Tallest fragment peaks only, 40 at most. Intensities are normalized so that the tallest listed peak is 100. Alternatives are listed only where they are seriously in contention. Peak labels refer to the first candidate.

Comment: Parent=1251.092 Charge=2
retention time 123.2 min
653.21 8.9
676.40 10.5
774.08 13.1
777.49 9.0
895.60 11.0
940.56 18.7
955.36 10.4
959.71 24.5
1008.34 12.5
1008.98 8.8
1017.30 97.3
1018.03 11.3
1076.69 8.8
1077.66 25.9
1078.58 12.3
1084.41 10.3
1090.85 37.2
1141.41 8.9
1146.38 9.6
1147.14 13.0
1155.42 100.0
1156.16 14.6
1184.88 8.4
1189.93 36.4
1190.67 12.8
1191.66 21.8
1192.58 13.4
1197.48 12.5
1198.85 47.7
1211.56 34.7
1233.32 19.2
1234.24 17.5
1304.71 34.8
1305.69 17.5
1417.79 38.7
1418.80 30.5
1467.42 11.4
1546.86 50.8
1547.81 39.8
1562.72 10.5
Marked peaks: y9 955.36, y10 +E 1084.41, y11 +L 1197.48, b3 +[TMTpro]-EIE 676.40, b4 +T 777.49, b5 +Y 940.56, b6 +H 1077.66, b7 +N 1191.66, b8 +L 1304.71, b9 +L 1417.79, b10 +E 1546.86, b10(2+) 774.08, b14(2+) 959.71, b15(2+) +D 1017.30, b16(2+) +F 1090.85, b18(2+) +ES 1198.85, b6 13C 1078.58, b7 13C 1192.58, b8 13C 1305.69, b9 13C 1418.80, b10 13C 1547.81
Suggested sequence: [TMTpro]-EIETYHNLLEGGQEDFESS
Certainty: 99%
Could also be: none found
PTMs: a TMTpro tag on the N-terminus
Calculated mass: 2500.1566 Da
Share of listed intensity explained: 62%
Source protein: Keratin, type I cytoskeletal 9 (KRT9, P35527)
Location: 450-468
Measured neutral mass: 2500.169 Da
Cleavage: one end was not made by the enzyme

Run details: Source species: Homo sapiens. Conditions of this sample: strain: HEK293A; material: cells; extract: streptavidin pulldown of biotinylated proteins; multiplexed conditions: Galphaq(Q209L)-TurboID, Galphaq(wild type)-TurboID, TurboID-CaaX control. enzyme=trypsin. Setup: Orbitrap Fusion, CID. The fragment scans are low resolution (about ±0.5 m/z).